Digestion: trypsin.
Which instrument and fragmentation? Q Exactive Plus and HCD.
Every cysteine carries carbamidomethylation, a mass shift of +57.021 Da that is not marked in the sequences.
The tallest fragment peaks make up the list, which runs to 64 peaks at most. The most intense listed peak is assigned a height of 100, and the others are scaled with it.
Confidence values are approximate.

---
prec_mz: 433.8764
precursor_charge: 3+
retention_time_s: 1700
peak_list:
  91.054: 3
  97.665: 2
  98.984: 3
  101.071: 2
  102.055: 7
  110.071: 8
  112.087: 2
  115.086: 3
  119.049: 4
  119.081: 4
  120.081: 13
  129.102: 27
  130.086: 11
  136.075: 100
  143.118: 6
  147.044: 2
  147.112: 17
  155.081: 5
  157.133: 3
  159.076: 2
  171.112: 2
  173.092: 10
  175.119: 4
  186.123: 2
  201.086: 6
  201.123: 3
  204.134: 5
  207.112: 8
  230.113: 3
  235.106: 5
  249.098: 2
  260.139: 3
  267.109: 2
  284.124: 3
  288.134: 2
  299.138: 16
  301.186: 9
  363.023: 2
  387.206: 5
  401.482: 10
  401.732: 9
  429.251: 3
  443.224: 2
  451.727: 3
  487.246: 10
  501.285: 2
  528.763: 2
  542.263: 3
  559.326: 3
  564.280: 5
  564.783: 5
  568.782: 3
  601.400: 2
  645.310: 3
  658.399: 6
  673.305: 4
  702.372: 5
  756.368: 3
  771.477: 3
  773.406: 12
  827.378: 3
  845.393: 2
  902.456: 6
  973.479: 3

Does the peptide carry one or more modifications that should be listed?
No reportable modification.

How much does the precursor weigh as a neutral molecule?
1298.607 Da, from (m/z − 1.00728) × 3.

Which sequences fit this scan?
YYAEANRMPGK
Probability correct: 0.99

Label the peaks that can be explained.
147.112 = y1+, 204.134 = y2+, 301.186 = y3+, 702.372 = y6+, 773.406 = y7+, 387.206 = y7++, 902.456 = y8+, 451.727 = y8++, 973.479 = y9+, 487.246 = y9++, 568.782 = y10++, 129.102 = y1-H2O+, 130.086 = y1-NH3+, 186.123 = y2-H2O+, 756.368 = y7-NH3+, 299.138 = a2+, 155.081 = internal PG, 173.092 = internal AE-CO, 201.086 = internal AE, 207.112 = internal YA-CO, 235.106 = internal YA, 102.055 = imm. E, 112.087 = imm. R-NH3, 136.075 = imm. Y

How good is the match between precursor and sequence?
-0.3 ppm, based on a calculated m/z of 433.8765.

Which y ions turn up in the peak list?
y1, y2, y3, y6, y7, y8, y9 and y10.